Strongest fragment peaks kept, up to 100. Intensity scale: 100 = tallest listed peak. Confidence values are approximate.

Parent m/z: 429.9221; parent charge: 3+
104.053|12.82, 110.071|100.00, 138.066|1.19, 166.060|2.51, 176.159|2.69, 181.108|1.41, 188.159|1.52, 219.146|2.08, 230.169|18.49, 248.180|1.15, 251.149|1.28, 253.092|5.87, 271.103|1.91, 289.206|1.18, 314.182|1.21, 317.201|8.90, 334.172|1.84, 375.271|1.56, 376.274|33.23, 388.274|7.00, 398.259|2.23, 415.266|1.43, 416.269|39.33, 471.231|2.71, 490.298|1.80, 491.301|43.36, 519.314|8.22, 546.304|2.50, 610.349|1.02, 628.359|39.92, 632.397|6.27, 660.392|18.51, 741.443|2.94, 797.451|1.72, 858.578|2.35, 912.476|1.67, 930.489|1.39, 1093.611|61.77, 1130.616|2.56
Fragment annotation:
imm. H: 110.07
y2: 491.30
y3: 628.36
b2: 416.27
y1: 376.27
b4: 660.39
cleaved tag: 230.17
imm. M: 104.05
b1: 317.20
a3: 519.31
a2: 388.27
a4: 632.40
internal-HD: 253.09
y4: 741.44
b2-H2O: 398.26
b5: 797.45
b6: 912.48
internal-IH: 251.15
a1: 289.21
y3-H2O: 610.35
Interpretation: (tmt)-SVMIHDK(tmt)
Probability: 0.99
Modifications: a TMT 6/10/11-plex tag on the N-terminus and a TMT 6/10/11-plex tag on K7
Molecular formula: C51[13C]8H100N12[15N]2O15S
Mass error: +1.7 ppm
Bonds covered: 6 of 6
Protein match: Pyruvate carboxylase (NEMVEDRAFT_v1g178585, A7RIZ1)
Position in protein: 1105-1111
Species: Nematostella vectensis
Order not fixed by the main ion series: none

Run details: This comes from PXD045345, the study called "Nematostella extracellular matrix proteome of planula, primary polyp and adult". This sample is of Nematostella vectensis origin. Experimental condition: material: decellularized mesoglea (extracellular matrix). For digestion, trypsin was used. Acquisition instrument: Q Exactive.